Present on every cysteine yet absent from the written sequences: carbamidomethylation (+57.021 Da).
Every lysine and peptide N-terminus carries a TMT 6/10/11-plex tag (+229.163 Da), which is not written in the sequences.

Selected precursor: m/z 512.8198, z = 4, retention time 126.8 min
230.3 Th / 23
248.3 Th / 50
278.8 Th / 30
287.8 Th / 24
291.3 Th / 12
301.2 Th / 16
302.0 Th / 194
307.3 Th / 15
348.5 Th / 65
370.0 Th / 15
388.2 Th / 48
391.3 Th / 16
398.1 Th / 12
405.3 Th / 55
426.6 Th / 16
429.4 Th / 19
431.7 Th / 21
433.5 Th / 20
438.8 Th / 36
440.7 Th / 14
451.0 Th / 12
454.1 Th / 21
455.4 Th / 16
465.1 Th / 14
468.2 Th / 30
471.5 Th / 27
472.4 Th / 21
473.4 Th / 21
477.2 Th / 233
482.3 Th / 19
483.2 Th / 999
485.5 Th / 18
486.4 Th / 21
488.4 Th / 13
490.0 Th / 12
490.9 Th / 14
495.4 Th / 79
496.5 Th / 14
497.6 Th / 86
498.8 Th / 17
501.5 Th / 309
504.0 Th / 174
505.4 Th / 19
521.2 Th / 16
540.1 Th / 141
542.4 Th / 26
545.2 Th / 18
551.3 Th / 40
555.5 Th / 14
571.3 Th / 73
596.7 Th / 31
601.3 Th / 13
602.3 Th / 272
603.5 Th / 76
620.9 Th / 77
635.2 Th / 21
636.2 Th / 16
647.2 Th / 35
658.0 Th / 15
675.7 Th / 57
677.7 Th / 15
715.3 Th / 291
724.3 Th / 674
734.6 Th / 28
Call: ASITPGTILIILTGRHR
ID confidence: very strong
Mods: only the fixed ones
Chemical formula: C89[13C]4H163N26[15N]O24
Calculated mass: 2047.2469 Da
Bond coverage: 6 of 16
Precursor neutral mass: 2047.250 Da
Residues whose order the peaks leave open: A1-S2, P5-I8, I10-G14, R15-R17
Identified fragments:
302.0 → b4^2+
388.2 → b2
468.2 → y3
483.2 → y8^2+ or y13^3+
501.5 → b3
540.1 → y9^2+
542.4 → b9^2+
602.3 → b4
715.3 → y13-H2O^2+ or y13-NH3^2+
724.3 → y13^2+

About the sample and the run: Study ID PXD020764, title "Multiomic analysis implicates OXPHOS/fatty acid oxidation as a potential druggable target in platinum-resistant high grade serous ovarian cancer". Organism: Homo sapiens. The protease used was trypsin. Acquisition: CID on Orbitrap Fusion. Fragments were measured at unit resolution, so match them within 0.5 m/z.